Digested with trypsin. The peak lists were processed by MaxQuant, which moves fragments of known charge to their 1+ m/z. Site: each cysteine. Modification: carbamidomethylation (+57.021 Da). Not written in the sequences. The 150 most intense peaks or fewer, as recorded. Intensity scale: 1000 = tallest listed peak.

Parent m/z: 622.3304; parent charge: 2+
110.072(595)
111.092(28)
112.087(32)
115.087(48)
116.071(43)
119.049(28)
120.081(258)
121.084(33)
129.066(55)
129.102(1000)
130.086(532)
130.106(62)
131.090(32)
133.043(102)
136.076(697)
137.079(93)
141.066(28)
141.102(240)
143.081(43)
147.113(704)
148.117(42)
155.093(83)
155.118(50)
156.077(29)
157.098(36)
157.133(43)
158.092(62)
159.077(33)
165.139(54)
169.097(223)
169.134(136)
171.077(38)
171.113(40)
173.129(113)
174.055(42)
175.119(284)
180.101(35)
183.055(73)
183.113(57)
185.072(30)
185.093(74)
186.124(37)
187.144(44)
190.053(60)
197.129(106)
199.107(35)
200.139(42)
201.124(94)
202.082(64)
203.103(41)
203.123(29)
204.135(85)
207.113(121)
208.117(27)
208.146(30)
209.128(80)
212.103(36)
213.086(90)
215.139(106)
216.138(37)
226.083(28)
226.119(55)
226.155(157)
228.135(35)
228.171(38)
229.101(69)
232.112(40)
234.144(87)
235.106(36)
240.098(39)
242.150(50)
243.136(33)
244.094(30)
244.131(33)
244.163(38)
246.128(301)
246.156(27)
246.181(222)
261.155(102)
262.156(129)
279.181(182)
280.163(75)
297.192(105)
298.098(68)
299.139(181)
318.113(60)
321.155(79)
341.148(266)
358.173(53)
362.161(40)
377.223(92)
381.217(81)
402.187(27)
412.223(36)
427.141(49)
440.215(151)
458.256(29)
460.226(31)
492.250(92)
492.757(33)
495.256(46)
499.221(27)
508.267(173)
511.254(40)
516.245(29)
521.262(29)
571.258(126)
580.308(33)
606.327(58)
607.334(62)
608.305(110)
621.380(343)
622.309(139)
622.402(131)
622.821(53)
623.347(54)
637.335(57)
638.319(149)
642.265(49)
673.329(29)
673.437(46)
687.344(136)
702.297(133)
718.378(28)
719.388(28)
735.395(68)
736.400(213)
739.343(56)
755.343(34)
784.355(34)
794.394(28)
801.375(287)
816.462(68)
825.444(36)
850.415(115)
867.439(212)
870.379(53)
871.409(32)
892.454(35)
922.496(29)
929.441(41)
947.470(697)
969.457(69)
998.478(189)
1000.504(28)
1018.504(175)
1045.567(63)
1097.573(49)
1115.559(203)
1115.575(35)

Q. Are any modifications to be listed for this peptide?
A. None.

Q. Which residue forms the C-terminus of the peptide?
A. K, that is, lysine.

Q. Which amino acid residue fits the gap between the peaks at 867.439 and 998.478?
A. Peak-to-peak difference 131.039; matches methionine (M), residue mass 131.040.

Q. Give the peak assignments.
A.
ion	m/z
y1-H2O	129.102
y1-NH3	130.086
y1-H2O M+1	130.106
y1-NH3 M+1	131.090
y1	147.113
y1 M+1	148.117
b2-H2O	208.146
b2-NH3	209.128
b2	226.155
y2-H2O	228.171
y2	246.181
b3-H2O	279.181
b3-NH3	280.163
b3	297.192
internal PDQ	341.148
y3	377.223
internal PDQV	440.215
b5-NH3	492.250
y4	508.267
internal PDQVM	571.258
y5	607.334
internal PAPDQV	608.305
b6	637.335
internal PDQVMM	702.297
y6	735.395
b7	736.400
y7	850.415
b8	867.439
y8	947.470
b9	998.478
y9-H2O	1000.504
y9	1018.504
y10	1115.559

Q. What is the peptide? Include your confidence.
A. KPAPDQVMMVK
Assignment confidence: firm, 99%
Other possibilities: none in contention

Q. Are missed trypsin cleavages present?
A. Count: 0.